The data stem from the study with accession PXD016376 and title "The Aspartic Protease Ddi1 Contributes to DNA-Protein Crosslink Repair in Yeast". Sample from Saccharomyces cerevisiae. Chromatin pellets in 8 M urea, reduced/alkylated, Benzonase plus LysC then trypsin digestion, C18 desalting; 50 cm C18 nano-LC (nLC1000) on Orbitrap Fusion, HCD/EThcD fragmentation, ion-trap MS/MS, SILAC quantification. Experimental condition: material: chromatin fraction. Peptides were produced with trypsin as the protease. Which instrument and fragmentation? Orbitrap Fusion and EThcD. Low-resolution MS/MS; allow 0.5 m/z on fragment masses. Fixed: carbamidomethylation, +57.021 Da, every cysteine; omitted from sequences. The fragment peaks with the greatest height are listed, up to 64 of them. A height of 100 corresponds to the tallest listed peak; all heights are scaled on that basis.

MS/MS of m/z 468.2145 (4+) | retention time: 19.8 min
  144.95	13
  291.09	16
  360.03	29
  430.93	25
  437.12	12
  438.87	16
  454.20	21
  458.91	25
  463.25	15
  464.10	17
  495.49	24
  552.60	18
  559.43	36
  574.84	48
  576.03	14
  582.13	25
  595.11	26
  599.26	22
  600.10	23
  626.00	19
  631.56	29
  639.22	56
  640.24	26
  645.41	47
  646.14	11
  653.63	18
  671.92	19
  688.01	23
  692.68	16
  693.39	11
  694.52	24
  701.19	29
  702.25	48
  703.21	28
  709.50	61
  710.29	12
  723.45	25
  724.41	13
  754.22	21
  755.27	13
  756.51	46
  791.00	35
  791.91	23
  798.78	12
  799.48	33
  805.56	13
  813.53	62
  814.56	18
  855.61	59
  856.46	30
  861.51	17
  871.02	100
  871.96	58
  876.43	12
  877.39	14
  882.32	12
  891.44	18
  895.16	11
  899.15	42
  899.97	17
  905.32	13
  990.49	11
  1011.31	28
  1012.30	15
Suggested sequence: GSEYQGDQEHIIHNDK
Certainty: 99%
Chemical formula: C78H116N24O30
Theoretical neutral mass: 1868.8289 Da
Explained intensity: 52%
Cleavages seen: 14 of 15
Source protein: U3 small nucleolar RNA-associated protein 15 (UTP15, Q04305)
Measured neutral mass: 1868.829 Da
Order not fixed by the main ion series: none
Peak identities: y7 876.43, y13²⁺ 798.78, z3 360.03, z6 723.45, z8²⁺ 495.49, z9²⁺ 559.43, z11²⁺ 645.41, z12²⁺ 709.50, z13²⁺ 791.00, z14²⁺ 855.61, z15²⁺ 899.15, b2 144.95, b4 437.12, c3 291.09, c4 454.20, c5 582.13, c6 639.22, c7 754.22, c8 882.32, c9 1011.31, c10²⁺ 574.84, c12²⁺ 688.01, c13²⁺ 756.51, c14²⁺ 813.53, c15²⁺ 871.02